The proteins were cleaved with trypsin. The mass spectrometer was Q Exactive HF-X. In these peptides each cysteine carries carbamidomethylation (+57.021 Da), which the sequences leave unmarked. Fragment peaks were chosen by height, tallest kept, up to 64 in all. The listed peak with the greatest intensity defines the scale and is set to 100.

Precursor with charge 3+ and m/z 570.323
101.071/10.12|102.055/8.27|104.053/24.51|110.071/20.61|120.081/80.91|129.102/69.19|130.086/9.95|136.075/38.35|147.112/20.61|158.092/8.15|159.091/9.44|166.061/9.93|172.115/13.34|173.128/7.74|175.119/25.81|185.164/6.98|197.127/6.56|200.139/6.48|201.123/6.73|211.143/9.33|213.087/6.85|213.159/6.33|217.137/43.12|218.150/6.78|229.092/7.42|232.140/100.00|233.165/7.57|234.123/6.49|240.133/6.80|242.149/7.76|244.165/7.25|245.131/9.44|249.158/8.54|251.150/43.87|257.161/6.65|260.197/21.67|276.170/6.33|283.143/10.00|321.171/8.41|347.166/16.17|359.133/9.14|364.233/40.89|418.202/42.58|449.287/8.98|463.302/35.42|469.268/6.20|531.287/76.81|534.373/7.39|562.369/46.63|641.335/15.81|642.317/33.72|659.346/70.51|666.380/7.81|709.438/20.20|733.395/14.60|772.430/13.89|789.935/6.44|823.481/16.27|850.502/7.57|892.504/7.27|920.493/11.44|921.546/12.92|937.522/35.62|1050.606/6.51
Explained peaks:
y1+	175.119
y2+	232.140
y3+	347.166
y4+	418.202
y5+	531.287
y6+	659.346
y7+	772.430
b2+	251.150
b3+	364.233
b4+	463.302
b5+	562.369
b6+	709.438
b7+	823.481
b8+	937.522
b8++	469.268
b9+	1050.606
y1-NH3+	158.092
y6-H2O+	641.335
y6-NH3+	642.317
y6-H2O++	321.171
b8-NH3+	920.493
a5+	534.373
internal LV-CO	185.164
internal LV	213.159
internal NN	229.092
internal LQ	242.149
internal HLVV	449.287
Q immonium	101.071
H immonium	110.071
F immonium	120.081
Potential peptides: {"IHLVVFNNLQLADGR": "99%"}
Molecular formula: C77H125N23O21
Calculated mass: 1707.9420 Da
Order not fixed by the main ion series: I1-H2